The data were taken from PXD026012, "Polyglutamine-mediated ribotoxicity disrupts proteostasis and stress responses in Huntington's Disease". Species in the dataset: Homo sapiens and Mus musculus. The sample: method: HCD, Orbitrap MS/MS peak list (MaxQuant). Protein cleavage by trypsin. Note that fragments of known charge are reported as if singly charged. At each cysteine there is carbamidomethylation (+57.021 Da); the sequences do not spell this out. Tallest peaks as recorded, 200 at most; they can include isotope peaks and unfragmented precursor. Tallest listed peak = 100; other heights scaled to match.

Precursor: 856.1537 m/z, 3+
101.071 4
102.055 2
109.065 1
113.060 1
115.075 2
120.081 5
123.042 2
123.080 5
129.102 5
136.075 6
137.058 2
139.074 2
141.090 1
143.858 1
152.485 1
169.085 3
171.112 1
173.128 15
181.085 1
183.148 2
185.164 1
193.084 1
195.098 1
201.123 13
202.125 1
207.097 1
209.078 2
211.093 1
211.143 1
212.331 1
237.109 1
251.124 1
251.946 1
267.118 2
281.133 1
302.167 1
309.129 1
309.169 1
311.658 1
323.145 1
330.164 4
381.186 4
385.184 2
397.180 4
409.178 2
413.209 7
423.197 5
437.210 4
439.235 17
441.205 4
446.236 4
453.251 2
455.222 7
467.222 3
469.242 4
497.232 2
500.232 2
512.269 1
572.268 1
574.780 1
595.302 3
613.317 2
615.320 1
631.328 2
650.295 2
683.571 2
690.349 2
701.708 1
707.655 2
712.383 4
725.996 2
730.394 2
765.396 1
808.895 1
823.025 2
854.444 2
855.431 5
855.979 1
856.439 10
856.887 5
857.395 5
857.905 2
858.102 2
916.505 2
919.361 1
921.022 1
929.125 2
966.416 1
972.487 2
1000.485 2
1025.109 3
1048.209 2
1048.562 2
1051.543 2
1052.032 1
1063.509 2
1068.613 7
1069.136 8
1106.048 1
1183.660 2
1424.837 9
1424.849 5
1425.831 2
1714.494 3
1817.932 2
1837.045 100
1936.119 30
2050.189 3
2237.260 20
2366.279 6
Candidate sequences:
* SLETSLVPLSDPKLAVLITNSNVR	0.90
Formula: C113H196N30O37
Calculated mass: 2565.4378 Da
Intensity explained: 49%
Order not shown by the fragments: S1-L2, P8-D11, P12-V16, T19-R24
Marked peaks: 1837.045 -> y17; 1936.119 -> y18; 2237.260 -> y21; 173.128 -> a2; 201.123 -> b2; 1068.613 -> y20 2+; 1424.849 -> y13; 330.164 -> b3; 712.383 -> b7-H2O; 1025.109 -> y19 2+; 613.317 -> b6-H2O; 730.394 -> b7; 500.232 -> b5-H2O; 1183.660 -> y22 2+; 916.505 -> y8; 690.349 -> y6; 631.328 -> b6; 183.148 -> internal PL-CO; 102.055 -> E immonium; 302.167 -> a3; 572.268 -> y5-NH3; 171.112 -> internal AV; 211.143 -> internal PL; 202.125 -> b2 iso1